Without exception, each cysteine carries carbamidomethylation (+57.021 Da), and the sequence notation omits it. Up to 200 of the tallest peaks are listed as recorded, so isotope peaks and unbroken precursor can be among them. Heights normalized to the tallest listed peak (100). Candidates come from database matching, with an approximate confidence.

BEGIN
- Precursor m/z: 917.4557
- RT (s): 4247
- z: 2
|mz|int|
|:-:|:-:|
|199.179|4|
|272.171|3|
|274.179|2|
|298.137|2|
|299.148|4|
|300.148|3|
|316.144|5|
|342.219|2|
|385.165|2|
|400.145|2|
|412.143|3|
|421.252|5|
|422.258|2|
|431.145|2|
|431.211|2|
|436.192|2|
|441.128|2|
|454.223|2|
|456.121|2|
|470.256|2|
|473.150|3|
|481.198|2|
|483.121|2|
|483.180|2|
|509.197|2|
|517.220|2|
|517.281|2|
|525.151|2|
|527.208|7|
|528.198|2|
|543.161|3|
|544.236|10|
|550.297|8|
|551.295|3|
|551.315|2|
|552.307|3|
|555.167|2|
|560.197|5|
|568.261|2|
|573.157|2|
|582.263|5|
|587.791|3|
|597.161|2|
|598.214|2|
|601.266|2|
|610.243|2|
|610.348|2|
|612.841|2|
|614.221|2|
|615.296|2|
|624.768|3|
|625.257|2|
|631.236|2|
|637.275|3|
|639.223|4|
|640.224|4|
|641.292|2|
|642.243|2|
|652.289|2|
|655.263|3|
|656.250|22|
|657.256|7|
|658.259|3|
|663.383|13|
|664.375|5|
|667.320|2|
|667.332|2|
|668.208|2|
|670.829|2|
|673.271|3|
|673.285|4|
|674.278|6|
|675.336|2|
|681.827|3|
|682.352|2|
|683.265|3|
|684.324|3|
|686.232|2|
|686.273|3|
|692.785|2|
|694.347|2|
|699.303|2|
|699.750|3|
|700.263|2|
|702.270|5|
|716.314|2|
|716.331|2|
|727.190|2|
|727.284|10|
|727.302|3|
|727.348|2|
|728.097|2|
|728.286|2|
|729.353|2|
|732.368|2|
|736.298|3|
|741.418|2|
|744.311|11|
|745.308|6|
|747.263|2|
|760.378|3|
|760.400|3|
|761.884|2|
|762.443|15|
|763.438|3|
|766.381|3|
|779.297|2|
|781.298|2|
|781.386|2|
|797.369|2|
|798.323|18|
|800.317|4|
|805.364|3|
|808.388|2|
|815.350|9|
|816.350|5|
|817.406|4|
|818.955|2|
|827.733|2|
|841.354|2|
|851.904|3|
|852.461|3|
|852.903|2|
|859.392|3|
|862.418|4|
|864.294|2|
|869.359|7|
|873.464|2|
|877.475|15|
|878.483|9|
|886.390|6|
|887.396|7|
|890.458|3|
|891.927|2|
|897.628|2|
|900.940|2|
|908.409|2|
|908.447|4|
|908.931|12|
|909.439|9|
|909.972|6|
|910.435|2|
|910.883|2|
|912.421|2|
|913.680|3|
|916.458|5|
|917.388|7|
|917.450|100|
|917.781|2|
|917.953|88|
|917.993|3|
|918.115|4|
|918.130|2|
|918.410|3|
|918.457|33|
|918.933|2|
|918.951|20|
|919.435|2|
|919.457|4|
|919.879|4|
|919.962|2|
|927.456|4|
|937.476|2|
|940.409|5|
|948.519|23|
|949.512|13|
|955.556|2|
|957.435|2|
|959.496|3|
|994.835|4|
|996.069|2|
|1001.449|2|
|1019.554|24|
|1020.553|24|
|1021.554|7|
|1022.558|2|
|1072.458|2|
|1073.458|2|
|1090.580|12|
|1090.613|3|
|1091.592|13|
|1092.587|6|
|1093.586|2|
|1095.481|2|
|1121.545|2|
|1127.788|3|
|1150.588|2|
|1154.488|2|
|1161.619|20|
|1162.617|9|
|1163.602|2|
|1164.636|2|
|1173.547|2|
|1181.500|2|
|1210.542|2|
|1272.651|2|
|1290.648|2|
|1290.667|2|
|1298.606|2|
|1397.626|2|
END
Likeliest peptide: LSDNNEAAAADVLEFVR, probability 0.99
Chemical formula: C78H124N22O29; Precursor error: +3.5 ppm; Matched intensity: 57%; Cleavages seen: 12 of 16; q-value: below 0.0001; Protein's organism: Homo sapiens; Observed mass: 1832.897 Da
Fragment assignments: b3-H2O = 298.137, b3 = 316.144, y3 = 421.252, y3 isotope = 422.258, b5-NH3 = 527.208, b5 = 544.236, y4 = 550.297, b6-H2O = 655.263, b6-NH3 = 656.250, b6-NH3 isotope = 657.256, b6-NH3 2nd isotope = 658.259, y5 = 663.383, b6 = 673.285, y13-NH3^2 = 694.347, b7-NH3 = 727.284, b7 = 744.311, b7 isotope = 745.308, y6 = 762.443, b8-NH3 = 798.323, y15-H2O^2 = 808.388, b8 = 815.350, b8 isotope = 816.350, y15^2 = 817.406, y16-H2O^2 = 851.904, b9-NH3 = 869.359, y7 = 877.475, y7 isotope = 878.483, b9 = 886.390, p-H2O^2 = 908.447, p-NH3^2 = 908.931, p-NH3^2 isotope = 909.439, p^2 = 917.450, p^2 isotope = 917.953, b10-NH3 = 940.409, y8 = 948.519, b10 = 957.435, y9 = 1019.554, y9 isotope = 1020.553, y9 2nd isotope = 1021.554, y9 3rd isotope = 1022.558, b11 = 1072.458, b11 isotope = 1073.458, y10 = 1090.580, y10 isotope = 1091.592, y10 2nd isotope = 1092.587, y10 3rd isotope = 1093.586, b12-NH3 = 1154.488, y11 = 1161.619, y11 isotope = 1162.617, y12-H2O = 1272.651, y12 = 1290.667

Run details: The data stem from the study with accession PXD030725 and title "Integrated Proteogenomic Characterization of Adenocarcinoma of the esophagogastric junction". The sample was prepared from Homo sapiens. Sample conditions: material: esophagogastric junction tissue. The proteins had been digested by trypsin. Mass spectrometer used: autoflex.